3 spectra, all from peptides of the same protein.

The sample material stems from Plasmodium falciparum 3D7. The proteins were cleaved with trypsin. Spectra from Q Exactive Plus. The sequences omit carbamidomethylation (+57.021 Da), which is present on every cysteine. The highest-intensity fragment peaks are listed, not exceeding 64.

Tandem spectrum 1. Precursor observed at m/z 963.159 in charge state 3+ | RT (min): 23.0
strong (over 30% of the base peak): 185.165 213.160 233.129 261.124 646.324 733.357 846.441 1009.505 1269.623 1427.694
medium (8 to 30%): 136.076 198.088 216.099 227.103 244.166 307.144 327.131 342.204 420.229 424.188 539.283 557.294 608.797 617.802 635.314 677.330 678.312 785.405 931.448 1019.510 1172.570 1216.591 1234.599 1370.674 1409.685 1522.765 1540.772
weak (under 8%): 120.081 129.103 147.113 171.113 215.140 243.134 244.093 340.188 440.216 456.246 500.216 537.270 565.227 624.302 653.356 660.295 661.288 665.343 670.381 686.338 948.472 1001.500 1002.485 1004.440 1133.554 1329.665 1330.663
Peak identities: {"147.11": "y1", "307.14": "y2", "420.23": "y3", "646.32": "y5", "733.36": "y6", "846.44": "y7", "1009.51": "y8", "1172.57": "y9", "1269.62": "y10", "635.31": "y10 2+", "1370.67": "y11", "1427.69": "y12", "1540.77": "y13", "213.16": "b2", "342.20": "b3", "456.25": "b4", "557.29": "b5", "670.38": "b6", "785.41": "b7", "948.47": "b8", "1019.51": "b9", "1133.55": "b10", "1234.60": "b11", "129.10": "y1-H2O", "677.33": "y11-NH3 2+", "1409.69": "y12-H2O", "1522.77": "y13-H2O", "539.28": "b5-H2O", "653.36": "b6-NH3", "931.45": "b8-NH3", "1001.50": "b9-H2O", "1002.49": "b9-NH3", "1329.67": "b12-H2O", "1330.66": "b12-NH3", "185.17": "a2", "171.11": "internal IG", "198.09": "internal NT-H2O", "215.14": "internal TL", "216.10": "internal NT", "227.10": "internal PE", "233.13": "internal PY-CO", "243.13": "internal LE", "244.09": "internal EN", "261.12": "internal PY", "340.19": "internal PEL", "424.19": "internal PYY", "440.22": "internal YYL", "500.22": "internal PELC", "537.27": "internal PYYL", "624.30": "internal PYYLS", "136.08": "imm. Y"}
Top candidate: VLENTLDYANTLIGTPYYLSPELCK (99%)

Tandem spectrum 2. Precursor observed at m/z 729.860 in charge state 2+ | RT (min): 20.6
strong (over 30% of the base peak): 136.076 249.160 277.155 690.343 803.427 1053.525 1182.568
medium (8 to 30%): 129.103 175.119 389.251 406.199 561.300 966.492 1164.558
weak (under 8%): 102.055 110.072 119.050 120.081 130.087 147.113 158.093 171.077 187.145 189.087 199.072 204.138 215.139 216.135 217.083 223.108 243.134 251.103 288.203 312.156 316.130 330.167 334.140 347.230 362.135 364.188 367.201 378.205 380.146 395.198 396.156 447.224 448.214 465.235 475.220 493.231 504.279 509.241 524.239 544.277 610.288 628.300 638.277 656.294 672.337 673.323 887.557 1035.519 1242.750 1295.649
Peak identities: {"175.12": "y1", "288.20": "y2", "389.25": "y3", "504.28": "y4", "561.30": "y5", "690.34": "y6", "803.43": "y7", "966.49": "y8", "1053.53": "y9", "1182.57": "y10", "1295.65": "y11", "277.16": "b2", "406.20": "b3", "493.23": "b4", "656.29": "b5", "158.09": "y1-NH3", "544.28": "y5-NH3", "672.34": "y6-H2O", "673.32": "y6-NH3", "1035.52": "y9-H2O", "1164.56": "y10-H2O", "475.22": "b4-H2O", "638.28": "b5-H2O", "249.16": "a2", "378.21": "a3", "465.24": "a4", "628.30": "a5", "187.15": "internal TL-CO", "189.09": "internal ES-CO", "199.07": "internal ES-H2O", "215.14": "internal TL", "217.08": "internal ES", "223.11": "internal SY-CO", "243.13": "internal IE", "251.10": "internal SY", "312.16": "internal IES-H2O", "330.17": "internal IES", "362.14": "internal ESY-H2O", "364.19": "internal SYI", "380.15": "internal ESY", "102.06": "imm. E", "136.08": "imm. Y"}
Top candidate: YIESYIEGDTLR (99%)

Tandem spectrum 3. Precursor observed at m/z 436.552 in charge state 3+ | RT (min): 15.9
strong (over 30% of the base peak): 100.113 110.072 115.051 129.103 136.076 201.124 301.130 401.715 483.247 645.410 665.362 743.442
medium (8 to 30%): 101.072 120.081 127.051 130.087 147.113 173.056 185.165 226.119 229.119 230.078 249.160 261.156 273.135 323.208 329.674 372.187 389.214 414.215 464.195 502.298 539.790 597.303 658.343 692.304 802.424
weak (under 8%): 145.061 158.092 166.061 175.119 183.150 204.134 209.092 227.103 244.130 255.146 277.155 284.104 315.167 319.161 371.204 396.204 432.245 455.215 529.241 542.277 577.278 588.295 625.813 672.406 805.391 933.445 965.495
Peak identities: {"147.11": "y1", "261.16": "y2", "389.21": "y3", "502.30": "y4", "665.36": "y5", "802.42": "y6", "401.72": "y6 2+", "483.25": "y7 2+", "539.79": "y8 2+", "597.30": "y9 2+", "625.81": "y10 2+", "115.05": "b2", "230.08": "b3", "129.10": "y1-H2O", "130.09": "y1-NH3", "244.13": "y2-NH3", "371.20": "y3-H2O", "372.19": "y3-NH3", "588.30": "y9-H2O 2+", "414.22": "internal LYH", "464.20": "internal YHY", "529.24": "internal DLYH", "542.28": "internal HYIQ", "577.28": "internal LYHY", "101.07": "imm. Q", "110.07": "imm. H", "136.08": "imm. Y"}
Top candidate: GGDLYHYIQNK (99%)

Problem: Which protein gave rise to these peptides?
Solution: non-specific serine/threonine protein kinase (PF3D7_0719200, C0H4N8).

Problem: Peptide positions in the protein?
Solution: YIESYIEGDTLR (65-76), GGDLYHYIQNK (84-94), VLENTLDYANTLIGTPYYLSPELCK (153-177).

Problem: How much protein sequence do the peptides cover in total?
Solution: 15% (48 of 310 residues).